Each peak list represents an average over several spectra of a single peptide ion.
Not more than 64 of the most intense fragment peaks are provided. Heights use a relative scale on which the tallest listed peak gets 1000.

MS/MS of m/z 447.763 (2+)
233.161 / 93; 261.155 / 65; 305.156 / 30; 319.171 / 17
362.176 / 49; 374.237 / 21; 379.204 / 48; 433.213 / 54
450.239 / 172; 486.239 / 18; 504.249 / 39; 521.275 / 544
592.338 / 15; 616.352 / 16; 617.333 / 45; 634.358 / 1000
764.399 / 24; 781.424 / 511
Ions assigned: 379.204: y3 +GFR, 450.239: y4 +A, 521.275: y5 +A, 634.358: y6 +L, 781.424: y7 +F, 261.155: b2 +IF, 374.237: b3 +L, 305.156: y2-NH3, 362.176: y3-NH3, 433.213: y4-NH3, 504.249: y5-NH3, 617.333: y6-NH3, 764.399: y7-NH3, 233.161: a2
Shortlist: {"IFLAAGFR": "99%"}
Mods: none
Monoisotopic mass: 893.5123 Da
Explained intensity: 98%
Bond coverage: 5 of 7
Protein match: TRIBOA-glucoside O-methyltransferase BX7 (BX7, B1P123)
Species: Zea mays
Residues the ladder does not order: G6-R8

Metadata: Biological source: Zea mays. Method used for fragmentation: CID.